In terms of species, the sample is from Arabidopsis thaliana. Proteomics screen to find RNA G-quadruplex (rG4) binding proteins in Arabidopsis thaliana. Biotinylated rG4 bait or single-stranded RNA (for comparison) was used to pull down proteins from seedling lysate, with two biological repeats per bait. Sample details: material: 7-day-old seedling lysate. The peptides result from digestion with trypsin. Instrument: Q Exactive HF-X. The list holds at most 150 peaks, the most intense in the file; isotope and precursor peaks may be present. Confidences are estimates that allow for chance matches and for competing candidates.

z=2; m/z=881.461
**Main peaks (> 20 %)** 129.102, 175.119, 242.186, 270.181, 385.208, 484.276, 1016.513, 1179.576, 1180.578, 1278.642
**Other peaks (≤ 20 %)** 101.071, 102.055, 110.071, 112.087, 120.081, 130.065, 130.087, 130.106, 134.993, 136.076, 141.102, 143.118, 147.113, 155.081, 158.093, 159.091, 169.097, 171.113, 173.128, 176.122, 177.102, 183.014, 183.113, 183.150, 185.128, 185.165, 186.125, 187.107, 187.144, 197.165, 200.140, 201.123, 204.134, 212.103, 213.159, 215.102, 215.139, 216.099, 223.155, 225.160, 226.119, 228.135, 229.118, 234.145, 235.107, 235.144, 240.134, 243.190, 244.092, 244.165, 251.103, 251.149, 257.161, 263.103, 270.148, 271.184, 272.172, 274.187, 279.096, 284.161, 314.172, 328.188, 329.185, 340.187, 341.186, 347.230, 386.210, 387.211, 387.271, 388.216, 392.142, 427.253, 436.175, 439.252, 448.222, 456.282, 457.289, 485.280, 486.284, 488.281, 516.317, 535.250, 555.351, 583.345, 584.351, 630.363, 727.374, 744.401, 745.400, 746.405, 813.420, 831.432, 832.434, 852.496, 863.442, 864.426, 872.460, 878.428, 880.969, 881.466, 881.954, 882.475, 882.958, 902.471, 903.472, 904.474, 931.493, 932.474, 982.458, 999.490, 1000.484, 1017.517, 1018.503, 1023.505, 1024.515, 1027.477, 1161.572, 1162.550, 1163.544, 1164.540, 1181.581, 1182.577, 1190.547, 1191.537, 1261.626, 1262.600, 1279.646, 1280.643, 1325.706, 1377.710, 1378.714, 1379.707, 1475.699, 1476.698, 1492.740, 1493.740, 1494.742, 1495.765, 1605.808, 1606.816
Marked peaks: 175.119 (y1 +R); 274.187 (y2 +V); 387.271 (y3 +L); 516.317 (y4 +E); 630.363 (y5 +N); 744.401 (y6 +N); 831.432 (y7 +S); 902.471 (y8 +A); 1016.513 (y9 +N); 1179.576 (y10 +Y); 1278.642 (y11 +V); 1377.710 (y12 +V); 1492.740 (y13 +D); 270.181 (b2 +[Carbamidomethyl]-VL); 385.208 (b3 +D); 484.276 (b4 +V); 583.345 (b5 +V); 931.493 (b8 +YNA); 158.093 (y1-NH3); 257.161 (y2-NH3); 727.374 (y6-NH3); 813.420 (y7-H2O); 999.490 (y9-NH3); 1161.572 (y10-H2O); 1162.550 (y10-NH3); 1261.626 (y11-NH3); 129.102 (a1); 242.186 (a2); 456.282 (a4); 555.351 (a5); 872.460 (precursor-H2O++); 185.165 (internal LV-CO); 187.107 (internal DV-CO); 201.123 (internal LD-CO); 213.159 (internal LV); 215.102 (internal DV); 216.099 (internal NE-CO); 229.118 (internal LD); 244.092 (internal NE); 314.172 (internal DVV); 328.188 (internal LDV); 427.253 (internal LDVV); 448.222 (internal VYNA); 102.055 (imm. E); 112.087 (imm. R-NH3); 136.076 (imm. Y); 130.106 (a1 isotope); 176.122 (y1 isotope); 243.190 (a2 isotope); 271.184 (b2 isotope); 386.210 (b3 isotope); 387.211 (b3 2nd isotope); 457.289 (a4 isotope); 485.280 (b4 isotope); 486.284 (b4 2nd isotope); 584.351 (b5 isotope); 745.400 (y6 isotope); 746.405 (y6 2nd isotope); 832.434 (y7 isotope); 903.472 (y8 isotope); 904.474 (y8 2nd isotope); 1017.517 (y9 isotope); 1163.544 (y10-NH3 isotope); 1164.540 (y10-NH3 2nd isotope); 1180.578 (y10 isotope); 1181.581 (y10 2nd isotope); 1182.577 (y10 3rd isotope); 1279.646 (y11 isotope); 1280.643 (y11 2nd isotope); 1378.714 (y12 isotope); 1379.707 (y12 2nd isotope); 1493.740 (y13 isotope); 1494.742 (y13 2nd isotope)
Candidates, best first:
  [Carbamidomethyl]-VLDVVYNASNNELVR (0.70)
Precursor neutral mass: 1760.907 Da